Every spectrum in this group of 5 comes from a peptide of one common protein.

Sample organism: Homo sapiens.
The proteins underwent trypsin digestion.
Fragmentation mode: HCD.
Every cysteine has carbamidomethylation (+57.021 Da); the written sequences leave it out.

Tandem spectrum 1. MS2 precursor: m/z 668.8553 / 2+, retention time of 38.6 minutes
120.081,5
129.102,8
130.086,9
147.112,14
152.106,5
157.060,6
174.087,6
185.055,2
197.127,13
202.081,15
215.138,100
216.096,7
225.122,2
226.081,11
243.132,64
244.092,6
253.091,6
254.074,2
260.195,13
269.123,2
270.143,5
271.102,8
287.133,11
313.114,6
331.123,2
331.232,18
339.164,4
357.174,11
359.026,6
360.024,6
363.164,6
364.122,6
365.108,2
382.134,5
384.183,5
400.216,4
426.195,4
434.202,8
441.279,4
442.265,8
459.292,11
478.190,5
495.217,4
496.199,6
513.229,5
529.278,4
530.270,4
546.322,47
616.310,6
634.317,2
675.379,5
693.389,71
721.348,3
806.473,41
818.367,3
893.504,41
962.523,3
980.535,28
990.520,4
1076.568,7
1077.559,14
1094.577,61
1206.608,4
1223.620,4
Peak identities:
215.138,a2
693.389,y6
243.132,b2
1094.577,y10
546.322,y5
893.504,y8
806.473,y7
980.535,y9
331.232,y3
202.081,int. NS
1077.559,y10-NH3
147.112,y1
260.195,y2
226.081,int. EN-H2O
287.133,int. SQA
459.292,y4
357.174,b3
130.086,y1-NH3
442.265,y4-NH3
129.102,y1-H2O
434.202,int. FSQA
1076.568,y10-H2O
216.096,int. SQ
244.092,int. EN
363.164,int. FSQ
313.114,int. ENS-H2O
174.087,int. NS-CO
675.379,y6-H2O
120.081,imm F
513.229,b5-H2O
400.216,int. SQAL
1223.620,y11
441.279,y4-H2O
339.164,b3-H2O
426.195,b4-H2O
962.523,y9-H2O
269.123,int. SQA-H2O
225.122,b2-H2O
331.123,int. ENS
Hits:
1. LENSSLFSQALK (0.99)

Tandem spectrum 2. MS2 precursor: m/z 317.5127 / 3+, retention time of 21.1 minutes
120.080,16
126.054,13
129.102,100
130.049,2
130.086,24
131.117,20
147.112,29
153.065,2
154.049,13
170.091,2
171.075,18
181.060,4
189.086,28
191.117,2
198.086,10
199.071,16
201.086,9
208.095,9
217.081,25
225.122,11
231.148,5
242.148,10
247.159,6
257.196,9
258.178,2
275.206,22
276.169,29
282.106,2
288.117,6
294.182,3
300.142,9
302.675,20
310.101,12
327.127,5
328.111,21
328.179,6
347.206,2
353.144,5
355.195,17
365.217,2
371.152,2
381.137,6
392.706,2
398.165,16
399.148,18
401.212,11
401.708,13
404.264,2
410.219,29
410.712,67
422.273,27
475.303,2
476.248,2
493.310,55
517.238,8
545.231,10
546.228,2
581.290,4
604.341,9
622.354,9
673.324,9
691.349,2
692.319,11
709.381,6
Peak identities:
129.102,y1-H2O
410.712,y7-NH3^2
493.310,y4
410.219,y7-H2O^2
147.112,y1
276.169,int. FK
189.086,int. SE-CO
422.273,y3
217.081,int. SE
130.086,y1-NH3
275.206,y2
302.675,y5-H2O^2
355.195,y6^2
120.080,imm F
199.071,int. SE-H2O
225.122,b2-NH3
242.148,b2
622.354,y5
257.196,y2-H2O
604.341,y5-H2O
201.086,int. EA
247.159,y4^2
288.117,int. SEA
709.381,y6
476.248,int. EAFK
404.264,y3-H2O
347.206,int. AFK
258.178,y2-NH3
475.303,y4-H2O
Hits:
1. LQSEAFKK (0.99)

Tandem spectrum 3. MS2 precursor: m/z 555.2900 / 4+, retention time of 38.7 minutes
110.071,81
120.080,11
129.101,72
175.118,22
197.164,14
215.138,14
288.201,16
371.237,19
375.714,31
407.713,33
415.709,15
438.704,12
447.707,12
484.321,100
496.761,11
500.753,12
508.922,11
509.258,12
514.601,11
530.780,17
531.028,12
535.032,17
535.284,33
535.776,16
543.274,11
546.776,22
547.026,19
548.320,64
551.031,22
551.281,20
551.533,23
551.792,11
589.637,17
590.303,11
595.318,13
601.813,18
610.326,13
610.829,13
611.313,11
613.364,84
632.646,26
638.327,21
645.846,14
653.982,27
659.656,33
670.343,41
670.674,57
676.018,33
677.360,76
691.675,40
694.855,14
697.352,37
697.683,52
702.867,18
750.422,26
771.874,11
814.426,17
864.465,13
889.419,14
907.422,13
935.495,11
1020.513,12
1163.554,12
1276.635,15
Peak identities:
484.321,y4-CH4SO
613.364,y5-CH4SO
110.071,imm H
677.360,y5
548.320,y4
697.683,y17^3 isotope
697.352,y17^3
659.656,y16^3
407.713,y6^2
375.714,y6-CH4SO^2
750.422,y6-CH4SO
551.533,parent-NH3^4 2nd isotope
175.118,y1
551.031,parent-NH3^4
551.281,parent-NH3^4 isotope
371.237,y3-CH4SO
601.813,b10-NH3^2
702.867,b12^2
814.426,y6
535.776,y9^2
288.201,y2
645.846,b11^2
610.829,b10^2 isotope
610.326,b10^2
864.465,y7-CH4SO
509.258,b8-H2O^2
935.495,y8-CH4SO
120.080,imm F
514.601,b13^3
Hits:
1. KLEERFMTLAANHELM(ox)LR (0.99)

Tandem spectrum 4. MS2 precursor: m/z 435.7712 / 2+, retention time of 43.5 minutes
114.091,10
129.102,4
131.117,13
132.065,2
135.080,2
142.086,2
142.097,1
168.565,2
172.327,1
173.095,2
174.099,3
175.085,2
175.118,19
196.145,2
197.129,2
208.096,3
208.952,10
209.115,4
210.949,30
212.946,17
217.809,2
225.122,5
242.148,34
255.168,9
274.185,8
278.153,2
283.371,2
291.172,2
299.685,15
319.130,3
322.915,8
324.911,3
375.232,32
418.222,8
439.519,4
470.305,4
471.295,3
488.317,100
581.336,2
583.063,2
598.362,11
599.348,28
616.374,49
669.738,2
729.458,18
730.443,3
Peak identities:
488.317,y4
616.374,y5
242.148,int. LQ
375.232,y3
599.348,y5-NH3
175.118,y1
729.458,y6
299.685,y5-H2O^2
598.362,y5-H2O
114.091,a1
255.168,b2
274.185,y2
470.305,y4-H2O
471.295,y4-NH3
142.086,b1
Hits:
1. (ac)-VLQLTVR (0.99)

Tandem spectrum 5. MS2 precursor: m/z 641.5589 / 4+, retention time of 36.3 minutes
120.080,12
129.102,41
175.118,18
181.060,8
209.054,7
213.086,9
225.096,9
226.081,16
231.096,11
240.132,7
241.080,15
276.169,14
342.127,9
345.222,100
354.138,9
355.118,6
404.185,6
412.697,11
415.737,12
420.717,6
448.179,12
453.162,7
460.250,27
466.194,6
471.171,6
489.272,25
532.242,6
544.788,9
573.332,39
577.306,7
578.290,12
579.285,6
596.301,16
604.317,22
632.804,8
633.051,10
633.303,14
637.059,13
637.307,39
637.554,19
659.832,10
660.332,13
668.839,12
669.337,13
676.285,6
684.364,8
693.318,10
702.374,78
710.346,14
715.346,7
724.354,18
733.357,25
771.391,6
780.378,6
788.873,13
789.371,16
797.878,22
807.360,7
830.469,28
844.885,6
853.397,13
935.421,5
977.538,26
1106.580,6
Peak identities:
345.222,y3
702.374,y6
637.307,parent-NH3^4
573.332,y5
830.469,y7
460.250,y4
977.538,y8
489.272,y8^2
733.357,y12^2
797.878,y13^2
604.317,y10^2
637.554,parent-NH3^4 isotope
724.354,y12-H2O^2
175.118,y1
789.371,y13-NH3^2
226.081,b2-NH3
596.301,b5-NH3
276.169,int. FK
710.346,b6-NH3
788.873,y13-H2O^2
853.397,y14-NH3^2
660.332,y11-H2O^2 isotope
669.337,y11^2 isotope
637.059,parent-H2O^4
668.839,y11^2
415.737,y7^2
120.080,imm F
412.697,b7-NH3^2
231.096,int. ET
659.832,y11-H2O^2
213.086,int. ET-H2O
544.788,y9-H2O^2
354.138,b3-H2O
225.096,b2-H2O
684.364,y6-H2O
1106.580,y9
Hits:
1. QNEKLNNQEEETEFKELDGLR (0.99)

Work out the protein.
Coiled-coil domain-containing protein 89 (CCDC89, Q8N998).

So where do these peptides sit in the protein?
QNEKLNNQEEETEFKELDGLR (26-46), KLEERFMTLAANHELMLR (121-138), LENSSLFSQALK (159-170), VLQLTVR (176-182), LQSEAFKK (346-353).

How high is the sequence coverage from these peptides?
In residues: 66 of 374, or 18%.